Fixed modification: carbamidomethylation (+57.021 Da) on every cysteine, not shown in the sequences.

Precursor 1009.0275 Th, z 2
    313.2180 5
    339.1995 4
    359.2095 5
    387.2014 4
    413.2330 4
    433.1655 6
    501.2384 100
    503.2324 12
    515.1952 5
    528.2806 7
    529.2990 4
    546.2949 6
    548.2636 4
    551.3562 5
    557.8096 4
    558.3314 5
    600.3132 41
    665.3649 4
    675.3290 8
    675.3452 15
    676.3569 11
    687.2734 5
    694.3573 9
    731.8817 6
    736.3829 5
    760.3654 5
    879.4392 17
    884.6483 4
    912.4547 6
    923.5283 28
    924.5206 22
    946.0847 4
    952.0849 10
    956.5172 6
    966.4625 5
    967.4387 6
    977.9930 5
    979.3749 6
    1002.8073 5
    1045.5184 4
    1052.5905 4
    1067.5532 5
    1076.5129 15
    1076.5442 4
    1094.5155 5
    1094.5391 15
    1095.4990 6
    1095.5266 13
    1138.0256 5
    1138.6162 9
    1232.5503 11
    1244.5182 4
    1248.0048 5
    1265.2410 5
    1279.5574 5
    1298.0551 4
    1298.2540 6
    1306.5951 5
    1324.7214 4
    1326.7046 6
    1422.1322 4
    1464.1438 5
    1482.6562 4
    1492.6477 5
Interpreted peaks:
501.2384: y4
600.3132: y5 +V
923.5283: y8 +PLL
1138.6162: y10 +SQ
1324.7214: y11 +W
736.3829: y12++ +F
546.2949: b5
879.4392: b7 +FW
966.4625: b8 +S
1094.5391: b9 +Q
528.2806: b5-H2O
675.3452: b6-H2O
1076.5129: b9-H2O
339.1995: internal QPL
First choice: [Delta:H(2)C(2)]-VYIGSFWSQPLLVPDNR
Estimated probability: 0.35
Other possibilities: none in contention
Observed mass: 2016.040 Da

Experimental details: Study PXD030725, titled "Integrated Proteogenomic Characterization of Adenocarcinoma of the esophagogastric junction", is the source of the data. The sample derives from Homo sapiens. The peptides result from digestion with trypsin. Mass spectrometer used: autoflex.